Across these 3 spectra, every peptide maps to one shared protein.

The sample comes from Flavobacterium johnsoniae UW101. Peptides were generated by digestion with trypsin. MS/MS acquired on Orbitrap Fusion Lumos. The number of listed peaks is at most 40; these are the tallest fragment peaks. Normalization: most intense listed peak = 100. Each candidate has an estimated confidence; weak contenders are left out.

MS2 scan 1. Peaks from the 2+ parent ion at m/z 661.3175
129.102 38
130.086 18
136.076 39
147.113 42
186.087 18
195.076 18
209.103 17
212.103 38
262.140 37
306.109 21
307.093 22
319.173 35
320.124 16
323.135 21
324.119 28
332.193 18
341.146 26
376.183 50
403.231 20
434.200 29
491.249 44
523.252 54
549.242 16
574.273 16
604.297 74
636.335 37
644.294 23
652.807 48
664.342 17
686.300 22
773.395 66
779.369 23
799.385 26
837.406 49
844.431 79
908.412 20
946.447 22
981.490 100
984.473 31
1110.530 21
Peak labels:
- 147.113: y1 +K
- 262.140: y2 +D
- 376.183: y3 +N
- 523.252: y4 +F
- 636.335: y5 +L
- 773.395: y6 +H
- 844.431: y7 +A
- 981.490: y8 +H
- 491.249: y8²⁺
- 1110.530: y9 +E
- 604.297: y10²⁺ +P
- 212.103: b2 +NP
- 341.146: b3 +E
- 549.242: b5 +HA
- 686.300: b6 +H
- 799.385: b7 +L
- 946.447: b8 +F
- 129.102: y1-H2O
- 130.086: y1-NH3
- 195.076: b2-NH3
- 323.135: b3-H2O
- 324.119: b3-NH3
- 652.807: parent-NH3²⁺
- 209.103: internal HA
First choice: NPEHAHLFNDK - secure
Further peaks fit a co-eluting peptide: ANNNEDNFANAK, 2+, precursor 661.29. Ions: b2 186.087, y3 332.193, y4 403.231, y6 664.342, y7 779.369, y8 908.412

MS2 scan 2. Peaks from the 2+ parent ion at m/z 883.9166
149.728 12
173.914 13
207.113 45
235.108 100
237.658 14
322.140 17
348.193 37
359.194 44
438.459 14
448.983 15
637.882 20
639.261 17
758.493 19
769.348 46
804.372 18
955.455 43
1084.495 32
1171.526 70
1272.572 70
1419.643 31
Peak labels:
- 359.194: y3 +PDK
- 769.348: y7
- 955.455: y9 +SV
- 1084.495: y10 +E
- 1171.526: y11 +S
- 1272.572: y12 +T
- 1419.643: y13 +F
- 235.108: b2 +AY
- 348.193: b3 +L
- 207.113: a2
First choice: AYLFTSESVSEGHPDK - secure

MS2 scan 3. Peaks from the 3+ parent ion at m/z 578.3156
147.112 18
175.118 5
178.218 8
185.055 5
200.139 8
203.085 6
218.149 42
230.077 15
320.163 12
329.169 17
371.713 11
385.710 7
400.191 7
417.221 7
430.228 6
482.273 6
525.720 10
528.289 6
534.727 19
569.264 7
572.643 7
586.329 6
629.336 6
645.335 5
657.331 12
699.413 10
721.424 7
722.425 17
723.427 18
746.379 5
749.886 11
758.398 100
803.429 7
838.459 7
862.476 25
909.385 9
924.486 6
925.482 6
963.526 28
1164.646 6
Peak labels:
- 147.112: y1 +K
- 218.149: y2 +A
- 430.228: y4 +PD
- 586.329: y5 +R
- 699.413: y6 +L
- 862.476: y7 +Y
- 963.526: y8 +T
- 400.191: b3 +REN
- 528.289: b4 +K
- 657.331: b5 +E
- 329.169: b5²⁺
- 385.710: b6²⁺ +I
- 758.398: b12²⁺
- 200.139: y2-H2O
- 320.163: b5-H2O²⁺
- 749.886: b12-NH3²⁺
- 629.336: a5
- 572.643: parent-NH3³⁺
- 482.273: internal LRPD
First choice: RENKEITYLRPDAK - secure

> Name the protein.
S-adenosylmethionine synthase (metK, A5FJU1).

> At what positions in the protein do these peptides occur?
AYLFTSESVSEGHPDK (2-17), RENKEITYLRPDAK (153-166), NPEHAHLFNDK (220-230).

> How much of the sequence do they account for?
Coverage 10% (41/416 residues).